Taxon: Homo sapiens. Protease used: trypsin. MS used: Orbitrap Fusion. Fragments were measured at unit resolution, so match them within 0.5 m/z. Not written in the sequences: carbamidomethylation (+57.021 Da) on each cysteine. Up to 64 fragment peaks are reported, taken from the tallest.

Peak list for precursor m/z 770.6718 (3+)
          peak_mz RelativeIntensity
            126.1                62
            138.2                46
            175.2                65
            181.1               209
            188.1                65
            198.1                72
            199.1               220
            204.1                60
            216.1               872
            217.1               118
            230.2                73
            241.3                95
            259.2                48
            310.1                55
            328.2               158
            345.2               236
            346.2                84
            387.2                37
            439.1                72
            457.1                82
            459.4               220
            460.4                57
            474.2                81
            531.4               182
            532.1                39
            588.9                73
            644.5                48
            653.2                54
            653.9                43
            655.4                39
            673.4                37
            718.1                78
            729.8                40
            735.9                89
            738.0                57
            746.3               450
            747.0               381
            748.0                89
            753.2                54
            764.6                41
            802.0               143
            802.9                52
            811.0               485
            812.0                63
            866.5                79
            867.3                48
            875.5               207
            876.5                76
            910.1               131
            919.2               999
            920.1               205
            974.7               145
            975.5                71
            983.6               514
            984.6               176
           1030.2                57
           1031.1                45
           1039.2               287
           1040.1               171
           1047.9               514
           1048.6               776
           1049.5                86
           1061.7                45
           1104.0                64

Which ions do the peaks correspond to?
919.2: y16++, 216.1: b2, 983.6: y17++, 1047.9: y18++, 811.0: y14++, 746.3: y13++, 1039.2: y18-H2O++, 345.2: b3, 459.4: y3, 199.1: b2-NH3, 875.5: y15++, 531.4: y9++, 328.2: b3-NH3, 974.7: y17-H2O++, 802.0: y14-H2O++, 910.1: y16-H2O++, 457.1: b4-NH3, 474.2: b4, 718.1: y12++, 588.9: y10++, 230.2: y3++, 198.1: b2-H2O, 175.2: y1, 188.1: a2, 460.4: y3 isotope, 1061.7: y9, 655.4: y5-H2O

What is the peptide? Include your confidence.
{"SQEESEEGEEDATSEVDKRR": "near certain"}

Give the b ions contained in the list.
b2, b3 and b4.